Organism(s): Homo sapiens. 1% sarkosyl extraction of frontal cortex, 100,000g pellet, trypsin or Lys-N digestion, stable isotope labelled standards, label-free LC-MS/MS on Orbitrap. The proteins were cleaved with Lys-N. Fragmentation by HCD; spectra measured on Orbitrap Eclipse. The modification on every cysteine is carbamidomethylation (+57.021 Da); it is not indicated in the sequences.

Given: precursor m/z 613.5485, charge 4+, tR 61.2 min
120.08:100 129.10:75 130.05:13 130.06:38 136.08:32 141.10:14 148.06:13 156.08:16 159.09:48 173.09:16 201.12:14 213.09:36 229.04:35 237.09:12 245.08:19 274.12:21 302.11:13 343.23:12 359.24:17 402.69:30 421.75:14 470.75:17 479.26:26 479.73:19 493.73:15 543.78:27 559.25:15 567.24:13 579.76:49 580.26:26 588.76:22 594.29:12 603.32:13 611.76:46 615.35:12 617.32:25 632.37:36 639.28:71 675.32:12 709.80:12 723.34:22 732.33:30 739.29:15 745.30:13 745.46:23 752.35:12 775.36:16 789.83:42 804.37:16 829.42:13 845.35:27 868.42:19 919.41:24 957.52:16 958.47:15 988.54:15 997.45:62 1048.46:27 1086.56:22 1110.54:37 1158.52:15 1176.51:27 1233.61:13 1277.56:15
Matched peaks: 402.69 [y7(2+)]; 919.41 [y8]; 1048.46 [y9]; 1176.51 [y10]; 588.76 [y10(2+)]; 1277.56 [y11]; 639.28 [y11(2+)]; 732.33 [y12(2+)]; 789.83 [y13(2+)]; 129.10 [b2(2+)]; 632.37 [b5]; 745.46 [b6]; 988.54 [b8]; 1158.52 [y10-H2O]; 579.76 [y10-H2O(2+)]; 845.35 [y14-NH3(2+)]; 615.35 [b5-NH3]; 958.47 [b15-NH3(2+)]; 245.08 [int. ED]; 274.12 [int. DW-CO]; 302.11 [int. DW]; 120.08 [Imm-F]; 159.09 [Imm-W]
Hits:
1) KKIFDLQDWTQEDERDKDAA (firm)
Modifications: none
Formula: C106H163N29O38
Error: -2.6 ppm
Explained intensity: 47%
Protein match: Succinate--CoA ligase [ADP-forming] subunit beta, mitochondrial (SUCLA2, Q9P2R7)
Taxon: Homo sapiens
Order not fixed by the main ion series: I3-D5, E14-A20